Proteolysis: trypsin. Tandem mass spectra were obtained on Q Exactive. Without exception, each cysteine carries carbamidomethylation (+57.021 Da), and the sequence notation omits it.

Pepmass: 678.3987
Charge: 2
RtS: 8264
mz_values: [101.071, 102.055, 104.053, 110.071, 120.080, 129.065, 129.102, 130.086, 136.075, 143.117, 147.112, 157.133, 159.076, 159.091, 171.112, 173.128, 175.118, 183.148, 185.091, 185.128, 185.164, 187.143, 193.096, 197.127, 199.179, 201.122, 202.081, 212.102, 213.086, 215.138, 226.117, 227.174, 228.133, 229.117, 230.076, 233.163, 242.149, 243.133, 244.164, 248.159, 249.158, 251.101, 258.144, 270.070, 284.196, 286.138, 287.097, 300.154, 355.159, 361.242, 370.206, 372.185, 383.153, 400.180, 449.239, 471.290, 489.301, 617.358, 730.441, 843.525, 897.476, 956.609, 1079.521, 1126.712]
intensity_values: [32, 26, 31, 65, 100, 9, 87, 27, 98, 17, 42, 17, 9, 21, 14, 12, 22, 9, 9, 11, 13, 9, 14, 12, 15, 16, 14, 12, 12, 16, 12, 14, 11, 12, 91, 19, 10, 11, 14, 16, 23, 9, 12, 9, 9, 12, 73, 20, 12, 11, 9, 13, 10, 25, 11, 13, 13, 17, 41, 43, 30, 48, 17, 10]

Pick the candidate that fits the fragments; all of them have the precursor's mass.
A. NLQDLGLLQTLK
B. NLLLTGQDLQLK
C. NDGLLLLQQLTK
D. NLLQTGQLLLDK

Best fit: C
Tally of matched b and y ions: 4 for A, 2 for B, 12 for C and 2 for D.

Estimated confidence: very high
What each peak is:
101.071	immonium Q
129.102	y1-H2O
130.086	y1-NH3
147.112	y1
202.081	a2
230.076	b2
248.159	y2
270.070	b3-NH3
284.196	internal-GLL
286.138	internal-DGL
287.097	b3
361.242	y3
370.206	internal-LQQ
372.185	a4
383.153	b4-NH3
400.180	b4
471.290	y4-H2O
489.301	y4
617.358	y5
730.441	y6
843.525	y7
956.609	y8
1126.712	y10